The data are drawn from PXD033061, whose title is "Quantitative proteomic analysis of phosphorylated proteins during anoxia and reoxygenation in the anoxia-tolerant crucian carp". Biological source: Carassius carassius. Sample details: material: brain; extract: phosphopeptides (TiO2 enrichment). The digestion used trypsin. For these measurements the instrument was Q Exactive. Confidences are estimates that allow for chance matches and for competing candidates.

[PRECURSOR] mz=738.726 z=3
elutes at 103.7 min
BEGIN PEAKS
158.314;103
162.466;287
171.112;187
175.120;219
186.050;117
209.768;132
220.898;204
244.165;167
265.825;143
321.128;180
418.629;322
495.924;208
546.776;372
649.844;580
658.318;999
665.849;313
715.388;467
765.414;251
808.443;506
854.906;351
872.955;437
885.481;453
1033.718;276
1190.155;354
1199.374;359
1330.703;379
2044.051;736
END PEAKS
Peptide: AVEGLESVVASTGLVKPGEM(+15.99)PK
P(correct): 90%
Backbone bonds with an ion: 6 of 21 | From protein: Gamma-synuclein (sncga, A0A6P6L7B8) | Measured neutral mass: 2213.156 Da | Order not shown by the fragments: A1-V2, E3-L5, S7-V8, A10-M20, P21-K22
Peaks accounted for: 171.112 (b2); 244.165 (y2); 665.849 (y13^2); 715.388 (y14^2); 808.443 (y16^2); 872.955 (y17^2); 1330.703 (y13); 2044.051 (y20)